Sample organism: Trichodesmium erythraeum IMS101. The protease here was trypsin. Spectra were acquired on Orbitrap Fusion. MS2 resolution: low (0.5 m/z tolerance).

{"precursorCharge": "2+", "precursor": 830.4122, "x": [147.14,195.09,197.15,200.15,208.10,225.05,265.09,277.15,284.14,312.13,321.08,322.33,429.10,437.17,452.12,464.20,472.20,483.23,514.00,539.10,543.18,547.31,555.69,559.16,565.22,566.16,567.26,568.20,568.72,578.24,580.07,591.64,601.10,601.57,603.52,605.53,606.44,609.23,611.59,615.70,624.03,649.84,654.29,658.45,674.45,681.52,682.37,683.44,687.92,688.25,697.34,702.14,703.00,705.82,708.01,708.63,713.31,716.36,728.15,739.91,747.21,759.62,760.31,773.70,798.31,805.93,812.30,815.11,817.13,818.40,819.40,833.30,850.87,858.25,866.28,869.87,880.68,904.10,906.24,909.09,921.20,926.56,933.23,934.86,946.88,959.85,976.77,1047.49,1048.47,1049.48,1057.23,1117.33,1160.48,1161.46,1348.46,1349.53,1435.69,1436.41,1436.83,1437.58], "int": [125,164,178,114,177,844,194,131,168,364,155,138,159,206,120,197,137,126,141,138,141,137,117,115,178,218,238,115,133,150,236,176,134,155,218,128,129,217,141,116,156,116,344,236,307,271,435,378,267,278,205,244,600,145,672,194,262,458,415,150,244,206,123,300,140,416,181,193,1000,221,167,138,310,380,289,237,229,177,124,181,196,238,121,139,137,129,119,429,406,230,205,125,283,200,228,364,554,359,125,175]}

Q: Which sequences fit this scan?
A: SHSSTITESEAELIR - very strong, 99%

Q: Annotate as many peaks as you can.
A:
225.05	b2
1435.69	y13
1047.49	y9
312.13	b3
1160.48	y10
713.31	y6-17
1161.46	y10 iso1
197.15	a2
284.14	a3
472.20	a5

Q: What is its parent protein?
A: Translation initiation factor IF-2 (infB, Q10XM3), residues 35 to 49.

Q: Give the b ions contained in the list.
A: b2 and b3.